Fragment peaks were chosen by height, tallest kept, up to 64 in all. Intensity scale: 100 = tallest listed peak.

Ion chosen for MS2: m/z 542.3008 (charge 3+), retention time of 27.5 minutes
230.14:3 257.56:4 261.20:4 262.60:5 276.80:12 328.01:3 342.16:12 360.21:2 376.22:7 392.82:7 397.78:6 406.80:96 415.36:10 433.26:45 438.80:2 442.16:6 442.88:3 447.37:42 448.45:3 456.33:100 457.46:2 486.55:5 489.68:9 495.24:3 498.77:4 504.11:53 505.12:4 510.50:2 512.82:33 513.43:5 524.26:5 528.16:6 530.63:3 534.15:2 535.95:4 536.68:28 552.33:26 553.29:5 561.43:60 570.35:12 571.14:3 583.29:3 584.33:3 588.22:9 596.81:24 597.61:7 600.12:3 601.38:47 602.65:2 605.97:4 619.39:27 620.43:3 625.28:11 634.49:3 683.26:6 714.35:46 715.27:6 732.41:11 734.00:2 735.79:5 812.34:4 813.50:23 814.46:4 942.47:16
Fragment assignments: no assignments
Peptide candidates: none found
Neutral mass: 1623.881 Da

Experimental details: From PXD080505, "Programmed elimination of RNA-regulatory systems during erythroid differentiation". Species in the dataset: Homo sapiens and Mus musculus. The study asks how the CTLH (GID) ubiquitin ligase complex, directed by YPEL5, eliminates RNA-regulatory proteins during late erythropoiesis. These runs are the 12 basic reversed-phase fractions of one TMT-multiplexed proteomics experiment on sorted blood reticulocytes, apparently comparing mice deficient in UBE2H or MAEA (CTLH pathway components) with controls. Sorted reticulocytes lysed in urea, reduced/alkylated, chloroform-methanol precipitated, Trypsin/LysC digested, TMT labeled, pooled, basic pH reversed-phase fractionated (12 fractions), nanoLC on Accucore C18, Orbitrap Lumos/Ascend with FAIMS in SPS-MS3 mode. Protease for the digest: trypsin. Fragmented using CID. Fragments were measured at unit resolution, so match them within 0.5 m/z.